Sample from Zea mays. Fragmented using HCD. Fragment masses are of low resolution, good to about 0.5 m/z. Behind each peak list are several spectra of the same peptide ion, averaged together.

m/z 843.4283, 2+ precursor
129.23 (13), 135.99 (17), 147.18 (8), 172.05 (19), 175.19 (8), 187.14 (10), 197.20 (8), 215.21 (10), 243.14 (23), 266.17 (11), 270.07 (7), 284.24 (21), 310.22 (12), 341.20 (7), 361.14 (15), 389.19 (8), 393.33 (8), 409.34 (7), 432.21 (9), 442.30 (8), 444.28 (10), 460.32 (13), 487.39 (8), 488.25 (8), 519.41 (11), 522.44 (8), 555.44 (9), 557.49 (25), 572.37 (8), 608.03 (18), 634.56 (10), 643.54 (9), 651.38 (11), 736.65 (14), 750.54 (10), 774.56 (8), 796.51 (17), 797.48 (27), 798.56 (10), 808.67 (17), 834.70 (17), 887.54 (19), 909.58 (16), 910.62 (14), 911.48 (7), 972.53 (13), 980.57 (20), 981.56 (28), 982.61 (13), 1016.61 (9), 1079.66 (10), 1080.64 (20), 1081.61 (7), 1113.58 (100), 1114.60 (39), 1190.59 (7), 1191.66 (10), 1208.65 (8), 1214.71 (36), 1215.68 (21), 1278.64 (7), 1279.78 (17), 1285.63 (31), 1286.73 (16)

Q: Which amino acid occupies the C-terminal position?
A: Arginine [R].

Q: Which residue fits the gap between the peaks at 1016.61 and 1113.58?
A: Between the peaks lies a gap of 96.97, matching proline (P), for which the residue mass is 97.05.

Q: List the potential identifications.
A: LTSVATPEHVEEAFR (high)

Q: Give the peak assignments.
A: 175.19 [y(1)], 187.14 [a(2)], 197.20 [b(2)-H2O], 215.21 [b(2)], 284.24 [b(3)-H2O], 393.33 [y(3)], 444.28 [a(5) or y(7)++], 522.44 [y(4)], 555.44 [b(6)-H2O], 557.49 [y(9)++], 608.03 [y(10)++], 643.54 [y(11)++], 651.38 [y(5)], 736.65 [y(13)++], 750.54 [y(6)], 834.70 [precursor-H2O++], 887.54 [y(7)], 1016.61 [y(8)], 1113.58 [y(9)], 1114.60 [y(9) isotope], 1214.71 [y(10)], 1215.68 [y(10) isotope], 1285.63 [y(11)], 1286.73 [y(11) isotope]

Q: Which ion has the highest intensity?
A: It is y(9) at m/z 1113.58: the last 9 residues (PEHVEEAFR), charge 1+.